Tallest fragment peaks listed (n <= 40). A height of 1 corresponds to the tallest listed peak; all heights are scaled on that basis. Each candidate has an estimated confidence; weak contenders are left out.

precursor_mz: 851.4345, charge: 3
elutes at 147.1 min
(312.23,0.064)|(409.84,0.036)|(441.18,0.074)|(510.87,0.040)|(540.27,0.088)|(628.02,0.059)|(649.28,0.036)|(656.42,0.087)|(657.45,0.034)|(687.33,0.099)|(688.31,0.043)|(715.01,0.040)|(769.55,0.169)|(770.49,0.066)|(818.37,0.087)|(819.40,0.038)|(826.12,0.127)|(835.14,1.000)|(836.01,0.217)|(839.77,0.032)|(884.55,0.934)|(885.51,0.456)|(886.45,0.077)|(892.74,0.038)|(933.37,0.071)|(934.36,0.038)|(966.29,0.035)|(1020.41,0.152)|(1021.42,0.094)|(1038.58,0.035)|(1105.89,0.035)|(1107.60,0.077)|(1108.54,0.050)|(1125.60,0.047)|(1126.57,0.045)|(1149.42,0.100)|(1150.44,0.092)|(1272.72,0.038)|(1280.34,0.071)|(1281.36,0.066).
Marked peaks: {"312.23": "y2 +HR", "441.18": "y3 +E", "540.27": "y4 +V", "687.33": "y5 +F", "818.37": "y6 +M", "409.84": "y6 2+", "933.37": "y7 +D", "1020.41": "y8 +S", "1149.42": "y9 +E", "835.14": "y14 2+", "656.42": "b4", "769.55": "b5 +L", "884.55": "b6 +D", "1038.58": "b8 +PG", "1125.60": "b9 +S", "1272.72": "b10 +F", "1107.60": "b9-H2O", "628.02": "b10-H2O 2+", "657.45": "b4 isotope", "688.31": "y5 isotope", "770.49": "b5 isotope", "819.40": "y6 isotope", "885.51": "b6 isotope", "934.36": "y7 isotope", "1021.42": "y8 isotope", "1108.54": "b9-H2O isotope", "1150.44": "y9 isotope"}
Possible sequences:
1. [TMT6plex]-ISLLLDPGSFMESDMFVEHR (confidence 99%)
Theoretical neutral mass: 2551.2654 Da
Precursor error: +6.4 ppm
Intensity explained: 83%
Backbone bonds with an ion: 14 of 19
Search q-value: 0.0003
Organism: Mus musculus

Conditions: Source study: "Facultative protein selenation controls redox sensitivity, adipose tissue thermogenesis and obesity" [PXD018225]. Species of origin: Mus musculus. Peptides were produced with trypsin as the protease. Tandem mass spectra were obtained on LTQ Orbitrap Velos by means of CID fragmentation. Fragment masses are of low resolution, good to about 0.5 m/z.